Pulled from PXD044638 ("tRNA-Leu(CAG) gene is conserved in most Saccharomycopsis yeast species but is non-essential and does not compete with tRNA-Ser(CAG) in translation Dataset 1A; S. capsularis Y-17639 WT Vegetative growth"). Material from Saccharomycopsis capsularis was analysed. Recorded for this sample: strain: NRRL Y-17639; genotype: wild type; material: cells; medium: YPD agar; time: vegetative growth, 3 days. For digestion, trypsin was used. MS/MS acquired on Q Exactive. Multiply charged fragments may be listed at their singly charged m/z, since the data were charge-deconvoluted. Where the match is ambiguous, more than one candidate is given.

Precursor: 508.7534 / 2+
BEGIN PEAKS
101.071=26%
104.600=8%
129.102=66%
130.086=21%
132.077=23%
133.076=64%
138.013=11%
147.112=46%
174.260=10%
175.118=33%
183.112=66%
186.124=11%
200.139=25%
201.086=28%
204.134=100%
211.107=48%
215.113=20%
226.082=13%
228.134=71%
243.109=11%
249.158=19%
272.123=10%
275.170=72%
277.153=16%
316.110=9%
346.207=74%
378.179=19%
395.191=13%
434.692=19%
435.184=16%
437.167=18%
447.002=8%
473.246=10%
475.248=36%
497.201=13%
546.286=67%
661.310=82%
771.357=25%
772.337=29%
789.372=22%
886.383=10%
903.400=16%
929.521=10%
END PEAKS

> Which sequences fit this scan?
LNQDAEAAGK
Certainty: 99%

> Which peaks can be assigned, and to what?
mz,ion
101.071,Imm-Q
129.102,y1-H2O
130.086,y1-NH3
147.112,y1
186.124,y2-H2O
200.139,a2
201.086,int AE
204.134,y2
211.107,b2-NH3
215.113,int NQ-CO
228.134,b2
243.109,int NQ
272.123,int AEA
275.170,y3
316.110,int DAE
346.207,y4
395.191,y8 2+
475.248,y5
546.286,y6
661.310,y7
771.357,y8-H2O
772.337,y8-NH3
789.372,y8
886.383,y9-NH3

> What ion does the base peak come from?
That peak, m/z 204.134, is y2: the last 2 residues (GK), charge 1+.